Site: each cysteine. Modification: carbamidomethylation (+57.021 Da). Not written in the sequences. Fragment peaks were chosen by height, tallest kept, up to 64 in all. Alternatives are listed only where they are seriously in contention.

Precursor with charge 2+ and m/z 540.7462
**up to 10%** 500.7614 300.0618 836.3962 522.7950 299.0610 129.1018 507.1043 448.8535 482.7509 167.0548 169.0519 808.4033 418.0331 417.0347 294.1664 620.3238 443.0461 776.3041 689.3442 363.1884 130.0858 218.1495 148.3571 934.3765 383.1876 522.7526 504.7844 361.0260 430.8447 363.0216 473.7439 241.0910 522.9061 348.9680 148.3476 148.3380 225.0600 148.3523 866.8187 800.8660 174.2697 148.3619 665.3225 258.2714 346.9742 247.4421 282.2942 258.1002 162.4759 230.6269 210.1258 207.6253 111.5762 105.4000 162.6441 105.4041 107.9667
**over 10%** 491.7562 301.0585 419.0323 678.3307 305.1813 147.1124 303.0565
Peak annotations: y1 +K (147.1124) | y2 +A (218.1495) | y3 +S (305.1813) | y6 +SLD (620.3238) | b2 +RH (294.1664) | b6 (776.3041) | b8 +SA (934.3765) | y1-H2O (129.1018) | y1-NH3 (130.0858) | y7-H3PO4 (689.3442) | b3-H3PO4 (363.1884) | b6-H3PO4 (678.3307) | b7-H3PO4++ (383.1876) | b8-H3PO4 (836.3962) | prec-H3PO4++ (491.7562)
Peptide: RHS[+79.9663]SLDSAK, probability 0.95
Mods: phosphorylation on S3
Elemental formula: C40H70N15O18P
Theoretical neutral mass: 1079.4761 Da
Precursor error: +1.6 ppm
Intensity explained: 48%
Precursor neutral mass: 1079.478 Da

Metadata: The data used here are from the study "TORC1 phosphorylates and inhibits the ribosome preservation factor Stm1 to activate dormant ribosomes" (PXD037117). The study's record names Saccharomyces cerevisiae and Homo sapiens. Sample details: extract: phosphopeptides (Fe(III)-IMAC enrichment). The data come from Orbitrap Fusion Lumos.